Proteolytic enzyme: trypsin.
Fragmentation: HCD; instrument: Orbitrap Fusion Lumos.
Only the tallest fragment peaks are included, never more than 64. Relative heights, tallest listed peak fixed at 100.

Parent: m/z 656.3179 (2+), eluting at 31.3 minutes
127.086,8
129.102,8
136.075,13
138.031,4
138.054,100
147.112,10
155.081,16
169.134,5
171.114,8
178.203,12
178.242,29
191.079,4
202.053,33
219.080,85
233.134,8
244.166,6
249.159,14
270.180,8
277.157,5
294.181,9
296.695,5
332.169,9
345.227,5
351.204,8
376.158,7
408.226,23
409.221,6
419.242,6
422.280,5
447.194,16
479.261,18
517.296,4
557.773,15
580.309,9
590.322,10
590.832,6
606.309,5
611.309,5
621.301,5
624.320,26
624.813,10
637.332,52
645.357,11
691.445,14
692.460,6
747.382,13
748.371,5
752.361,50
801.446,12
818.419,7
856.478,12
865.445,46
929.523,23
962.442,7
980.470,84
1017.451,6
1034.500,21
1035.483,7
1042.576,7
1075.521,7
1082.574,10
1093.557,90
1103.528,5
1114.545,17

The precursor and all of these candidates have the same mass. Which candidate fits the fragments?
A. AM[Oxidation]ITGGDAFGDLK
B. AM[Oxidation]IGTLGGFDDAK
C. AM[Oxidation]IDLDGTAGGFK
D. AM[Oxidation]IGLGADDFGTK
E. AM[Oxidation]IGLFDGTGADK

Option C, AM[Oxidation]IDLDGTAGGFK. Matched b and y ions per candidate: 5 for A, 5 for B, 14 for C, 5 for D and 5 for E.

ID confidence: secure
Peaks accounted for: y11 1093.557, b2 219.080, y10 980.470, y7 637.332, y8 752.361, y9 865.445, parent-CH4SO²⁺ 624.320, y4 408.226, y5 479.261, b4 447.194, b2-CH4SO 155.081, y1 147.112, b3 332.169, y6 580.309, y2 294.181, y1-H2O 129.102, y3 351.204, int M[Oxidation]ID 376.158, b6-CH4SO 611.309, y2-NH3 277.157